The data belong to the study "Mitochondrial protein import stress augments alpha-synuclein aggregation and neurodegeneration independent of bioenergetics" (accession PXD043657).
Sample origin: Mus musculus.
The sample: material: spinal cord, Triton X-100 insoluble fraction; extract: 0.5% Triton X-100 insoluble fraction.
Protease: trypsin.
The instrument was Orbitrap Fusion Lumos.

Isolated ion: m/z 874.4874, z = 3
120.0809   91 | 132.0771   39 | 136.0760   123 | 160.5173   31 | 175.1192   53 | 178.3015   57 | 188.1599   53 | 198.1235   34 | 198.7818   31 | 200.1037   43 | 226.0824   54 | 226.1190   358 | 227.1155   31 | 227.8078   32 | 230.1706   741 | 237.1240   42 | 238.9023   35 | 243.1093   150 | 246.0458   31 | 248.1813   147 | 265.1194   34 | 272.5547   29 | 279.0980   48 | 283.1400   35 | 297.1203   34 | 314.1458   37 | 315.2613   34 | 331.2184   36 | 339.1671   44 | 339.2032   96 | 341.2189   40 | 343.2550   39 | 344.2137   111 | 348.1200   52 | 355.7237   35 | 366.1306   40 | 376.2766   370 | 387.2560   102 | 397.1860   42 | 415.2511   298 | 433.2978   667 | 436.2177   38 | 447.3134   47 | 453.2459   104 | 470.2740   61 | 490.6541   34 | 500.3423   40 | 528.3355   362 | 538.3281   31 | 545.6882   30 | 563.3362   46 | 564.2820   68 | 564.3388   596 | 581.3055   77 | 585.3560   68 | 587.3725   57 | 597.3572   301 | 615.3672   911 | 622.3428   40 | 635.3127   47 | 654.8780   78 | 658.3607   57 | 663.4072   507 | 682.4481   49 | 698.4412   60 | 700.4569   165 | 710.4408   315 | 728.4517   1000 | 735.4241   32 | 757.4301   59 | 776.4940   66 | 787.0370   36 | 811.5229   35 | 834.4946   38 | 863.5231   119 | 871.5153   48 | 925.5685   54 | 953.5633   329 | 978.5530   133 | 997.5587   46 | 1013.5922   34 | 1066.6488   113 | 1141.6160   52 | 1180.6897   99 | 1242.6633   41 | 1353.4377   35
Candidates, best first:
1. [+229.1629]-NAISLPQLNQATYDSLVMGK[+229.1629] (0.99)
Modifications: a TMT 6/10/11-plex tag on the N-terminus and a TMT 6/10/11-plex tag on K20
Monoisotopic mass: 2620.4300 Da
Error: +3.9 ppm
Explained intensity: 80%
Protein: Cdc42 effector protein 1 (Cdc42ep1, Q91W92)
Residues: 118-137
Precursor neutral mass: 2620.440 Da
Stretches of unproven order: P6-Q7, Q10-A11
Identified fragments: 376.2766 y1 +K[+229.1629], 433.2978 y2 +G, 564.3388 y3 +M, 663.4072 y4 +V, 776.4940 y5 +L, 863.5231 y6 +S, 978.5530 y7 +D, 1141.6160 y8 +Y, 1242.6633 y9 +T, 344.2137 b1 +[+229.1629]-N, 415.2511 b2 +A, 528.3355 b3 +I, 615.3672 b4 +S, 728.4517 b5 +L, 953.5633 b7 +PQ, 1066.6488 b8 +L, 1180.6897 b9 +N, 597.3572 b4-H2O, 710.4408 b5-H2O, 387.2560 a2, 500.3423 a3, 587.3725 a4, 700.4569 a5, 925.5685 a7, 198.1235 internal PQ-CO, 200.1037 internal QA, 226.1190 internal PQ, 237.1240 internal TY-CO, 243.1093 internal NQ, 265.1194 internal TY, 279.0980 internal YD, 314.1458 internal NQA, 339.2032 internal LPQ, 348.1200 internal YDS-H2O, 366.1306 internal YDS, 453.2459 internal PQLN, 581.3055 internal PQLNQ, 136.0760 immonium Y, 230.1706 cleaved tag
Further peaks fit a co-eluting peptide: [+229.1629]-TYQLVYFLDK[+229.1629]/2 at m/z 874.51, with 622.3428 b3, 735.4241 b4, 834.4946 b5, 997.5587 b6, 1013.5922 y6